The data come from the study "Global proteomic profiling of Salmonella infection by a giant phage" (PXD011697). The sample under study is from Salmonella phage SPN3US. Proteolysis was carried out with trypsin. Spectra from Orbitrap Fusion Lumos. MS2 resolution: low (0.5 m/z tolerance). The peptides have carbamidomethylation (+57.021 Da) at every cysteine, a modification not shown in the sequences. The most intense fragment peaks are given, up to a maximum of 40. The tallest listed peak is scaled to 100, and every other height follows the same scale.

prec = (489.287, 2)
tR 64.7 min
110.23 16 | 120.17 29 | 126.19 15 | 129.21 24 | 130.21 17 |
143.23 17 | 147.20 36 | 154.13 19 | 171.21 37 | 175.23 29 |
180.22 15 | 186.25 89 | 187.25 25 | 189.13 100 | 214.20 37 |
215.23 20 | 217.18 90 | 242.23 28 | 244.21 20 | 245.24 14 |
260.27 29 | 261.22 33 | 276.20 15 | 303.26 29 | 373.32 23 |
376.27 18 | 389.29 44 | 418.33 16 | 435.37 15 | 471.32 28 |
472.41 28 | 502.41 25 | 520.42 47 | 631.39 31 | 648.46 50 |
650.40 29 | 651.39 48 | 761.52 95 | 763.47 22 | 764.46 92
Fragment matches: {"147.20": "y1 +K", "260.27": "y2 +L", "373.32": "y3 +L", "520.42": "y4 +F", "648.46": "y5 +Q", "761.52": "y6 +I", "217.18": "b2 +SE", "129.21": "y1-H2O", "242.23": "y2-H2O", "502.41": "y4-H2O", "189.13": "a2", "120.17": "immonium F"}
Candidate peptides:
* SEIQFLLK | 99%
Mods: none | Chemical formula: C46H76N10O13 | Calculated mass: 976.5593 Da | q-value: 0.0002 | Order not shown by the fragments: S1-E2